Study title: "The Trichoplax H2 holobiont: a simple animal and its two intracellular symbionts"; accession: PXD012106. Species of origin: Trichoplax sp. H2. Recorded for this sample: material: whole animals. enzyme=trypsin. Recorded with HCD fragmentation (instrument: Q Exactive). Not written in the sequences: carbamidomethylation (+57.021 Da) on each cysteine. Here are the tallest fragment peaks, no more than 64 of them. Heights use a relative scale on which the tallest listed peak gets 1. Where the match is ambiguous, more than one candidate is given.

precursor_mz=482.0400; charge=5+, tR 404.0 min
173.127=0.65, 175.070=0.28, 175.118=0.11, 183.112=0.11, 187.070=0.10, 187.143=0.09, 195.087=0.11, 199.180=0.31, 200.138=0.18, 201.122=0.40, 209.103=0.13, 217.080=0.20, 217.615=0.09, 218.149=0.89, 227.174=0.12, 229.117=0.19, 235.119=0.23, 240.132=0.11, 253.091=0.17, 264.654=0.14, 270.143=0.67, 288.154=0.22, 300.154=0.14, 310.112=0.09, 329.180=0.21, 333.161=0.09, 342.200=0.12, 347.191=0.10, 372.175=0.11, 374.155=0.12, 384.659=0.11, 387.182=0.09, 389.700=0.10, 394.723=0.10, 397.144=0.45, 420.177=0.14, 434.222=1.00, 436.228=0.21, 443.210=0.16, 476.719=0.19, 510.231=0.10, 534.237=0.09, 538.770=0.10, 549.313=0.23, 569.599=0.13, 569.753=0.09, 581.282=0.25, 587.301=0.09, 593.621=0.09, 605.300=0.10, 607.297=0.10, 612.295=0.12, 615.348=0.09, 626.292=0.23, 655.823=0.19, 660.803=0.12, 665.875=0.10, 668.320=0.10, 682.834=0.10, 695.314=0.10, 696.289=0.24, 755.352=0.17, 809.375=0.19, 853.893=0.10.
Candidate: SSLLDAISGHDPHHAISSFSEAK - 99%
Modified residues: none
Molecular formula: C104H160N30O36
Calculated monoisotopic mass: 2405.1612 Da
Error: +1.0 ppm
Explained intensity: 63%
Bonds covered: 12 of 22
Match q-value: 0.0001
Measured neutral mass: 2405.164 Da
Order not fixed by the main ion series: L4-A6, S8-D11, H14-I16, S18-F19, A22-K23
Annotated peaks:
y4	434.222
y2	218.149
b3-H2O	270.143
int(SGHD)	397.144
y2-NH3	201.122
int(LL-CO)	199.180
b2	175.070
int(PH)	235.119
b3	288.154
y3-H2O	329.180
int(SE)	217.080
int(LD)	229.117
y12^2	655.823
y2-H2O	200.138
y7	755.352
int(HD)	253.091
int(PHHA)	443.210
int(LDA)	300.154
y4-NH3^2	209.103
y16^3	569.599
int(LL)	227.174
int(LLD)	342.200
int(GH)	195.087
int(PHH)	372.175
y16^2	853.893
y11^2	607.297
y6	668.320
y10^2	538.770
int(DA)	187.070
y3	347.191
int(DAIS)	387.182
b6	587.301
int(GHD)	310.112
y4^2	217.615